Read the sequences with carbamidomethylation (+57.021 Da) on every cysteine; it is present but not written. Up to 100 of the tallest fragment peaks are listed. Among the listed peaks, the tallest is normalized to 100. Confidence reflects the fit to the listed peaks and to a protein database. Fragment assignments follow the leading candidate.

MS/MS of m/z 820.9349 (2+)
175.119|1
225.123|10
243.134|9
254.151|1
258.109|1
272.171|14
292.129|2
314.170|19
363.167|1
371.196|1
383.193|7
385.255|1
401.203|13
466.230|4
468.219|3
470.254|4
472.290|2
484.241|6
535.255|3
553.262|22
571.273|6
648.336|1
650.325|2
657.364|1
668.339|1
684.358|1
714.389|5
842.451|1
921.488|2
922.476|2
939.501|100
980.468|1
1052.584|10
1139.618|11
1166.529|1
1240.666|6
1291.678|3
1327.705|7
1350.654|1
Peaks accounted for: y1 at 175.119 | b2-H2O at 225.123 | b2 at 243.134 | y2 at 272.171 | b3 at 314.170 | b4-H2O at 383.193 | y3 at 385.255 | b4 at 401.203 | internal PQGGQ at 468.219 | y9 2+ at 470.254 | y4 at 472.290 | b5-H2O at 484.241 | b6-H2O at 571.273 | y6 at 657.364 | b7-H2O at 684.358 | y7 at 714.389 | y8 at 842.451 | y9-H2O at 921.488 | y9-NH3 at 922.476 | y9 at 939.501 | y10 at 1052.584 | y11 at 1139.618 | y12 at 1240.666 | y13 at 1327.705
Leading candidate: [Acetyl]-SLASTSLPQGGQSIPR, probability 99%
PTMs: acetylation on the N-terminus | Theoretical neutral mass: 1639.8529 Da | Observed mass: 1639.855 Da | Order not fixed by the main ion series: S1-L2, G11-Q12

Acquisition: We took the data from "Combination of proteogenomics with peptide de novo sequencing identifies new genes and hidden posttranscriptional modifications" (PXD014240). This one is from Sordaria macrospora. Sample conditions: strain: R19027 (wild type); genotype: wild type; genome: PRJNA391581; material: mycelium; time: 7 days; medium: BMM liquid medium; method: trypsin digestion, pH 8. The protein sample was treated with trypsin for digestion.